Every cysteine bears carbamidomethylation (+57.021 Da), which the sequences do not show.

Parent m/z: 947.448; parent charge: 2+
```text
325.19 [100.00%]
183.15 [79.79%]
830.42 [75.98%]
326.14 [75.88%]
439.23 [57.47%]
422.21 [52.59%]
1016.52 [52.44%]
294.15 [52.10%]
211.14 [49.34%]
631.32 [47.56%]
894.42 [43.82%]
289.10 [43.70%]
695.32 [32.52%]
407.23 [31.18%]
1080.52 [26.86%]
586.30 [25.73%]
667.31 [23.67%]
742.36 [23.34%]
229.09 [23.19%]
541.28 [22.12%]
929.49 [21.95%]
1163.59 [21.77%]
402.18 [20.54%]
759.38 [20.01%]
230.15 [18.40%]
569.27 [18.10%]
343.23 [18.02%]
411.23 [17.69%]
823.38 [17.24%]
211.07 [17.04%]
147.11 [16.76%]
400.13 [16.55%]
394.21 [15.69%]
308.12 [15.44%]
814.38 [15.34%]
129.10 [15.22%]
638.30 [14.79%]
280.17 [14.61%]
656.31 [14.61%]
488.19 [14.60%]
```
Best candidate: [Formyl]-EAPLNNFSVAQCQLM[Oxidation]K [probable]
Formula: C80H128N22O27S2
Cleavages seen: 9 of 15
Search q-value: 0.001
Protein: RAC-alpha serine/threonine-protein kinase (AKT1, P31749)
Observed mass: 1892.881 Da
Stretches of unproven order: E1-P3, L4-N6, S8-V9, C12-Q13
Assigned peaks: {"int. PLN": 325.19, "y7-CH4SO": 830.42, "b3": 326.14, "int. PLNN": 439.23, "y9-CH4SO": 1016.52, "y2": 294.15, "y5-CH4SO": 631.32, "y7": 894.42, "y5": 695.32, "y3": 407.23, "y9": 1080.52, "int. PLNNF": 586.30, "b6": 667.31, "y8-CH4SO": 929.49, "y10-CH4SO": 1163.59, "int. CQL": 402.18, "y6-CH4SO": 759.38, "y2-CH4SO": 230.15, "y3-CH4SO": 343.23, "y6": 823.38, "b2-H2O": 211.07, "y1": 147.11, "b3-H2O": 308.12, "b7": 814.38, "y1-H2O": 129.10, "int. AQCQ": 488.19}

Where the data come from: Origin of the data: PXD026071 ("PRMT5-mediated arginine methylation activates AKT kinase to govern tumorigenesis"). Origin (species): Homo sapiens. Conditions of this sample: strain: HEK293T; material: cells; genotype: HA-AKT1 overexpression; time: 48 h post transfection; extract: HA immunoprecipitation, AKT1 gel band. Digested with trypsin. Fragmentation was carried out by HCD, with Orbitrap Fusion Lumos as the instrument.